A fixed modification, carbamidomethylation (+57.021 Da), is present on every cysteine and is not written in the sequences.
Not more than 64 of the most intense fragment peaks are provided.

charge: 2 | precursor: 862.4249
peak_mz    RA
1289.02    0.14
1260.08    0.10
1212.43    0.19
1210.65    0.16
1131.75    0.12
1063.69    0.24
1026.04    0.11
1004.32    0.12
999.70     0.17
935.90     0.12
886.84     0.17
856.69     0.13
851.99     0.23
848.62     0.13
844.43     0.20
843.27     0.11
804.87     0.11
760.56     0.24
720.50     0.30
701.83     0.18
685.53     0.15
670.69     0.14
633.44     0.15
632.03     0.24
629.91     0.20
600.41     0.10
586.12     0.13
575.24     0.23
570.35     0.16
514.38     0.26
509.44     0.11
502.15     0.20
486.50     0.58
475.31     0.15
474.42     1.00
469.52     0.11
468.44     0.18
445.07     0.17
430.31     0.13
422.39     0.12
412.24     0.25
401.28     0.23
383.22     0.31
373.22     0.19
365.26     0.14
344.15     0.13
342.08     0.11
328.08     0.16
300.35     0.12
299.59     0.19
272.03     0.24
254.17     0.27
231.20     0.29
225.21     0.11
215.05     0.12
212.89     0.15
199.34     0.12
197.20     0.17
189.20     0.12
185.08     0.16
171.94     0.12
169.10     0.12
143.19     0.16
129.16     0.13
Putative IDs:
#1 GLTELFDEVM(ox)VPTEK (strong)
Theoretical neutral mass: 1722.8386 Da | Precursor error: -1.9 ppm | Taxon: Methylorubrum extorquens | Precursor neutral mass: 1722.835 Da
Identified fragments: 474.42 -> y4 | 486.50 -> a5 | 383.22 -> b4-H2O | 720.50 -> y6 | 254.17 -> b3-H2O | 514.38 -> b5 | 1063.69 -> y9 | 401.28 -> b4 | 373.22 -> a4 | 1210.65 -> y10 | 143.19 -> a2 | 633.44 -> a6 | 475.31 -> y4 isotope | 129.16 -> y1-H2O

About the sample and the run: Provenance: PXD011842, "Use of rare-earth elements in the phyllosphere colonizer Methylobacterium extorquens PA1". In terms of species, the sample is from Methylorubrum extorquens PA1. Conditions of this sample: strain: PA1; material: bacterial cells. The proteins underwent trypsin digestion. MS/MS on Orbitrap Fusion, fragmentation by HCD. Fragments were measured at unit resolution, so match them within 0.5 m/z.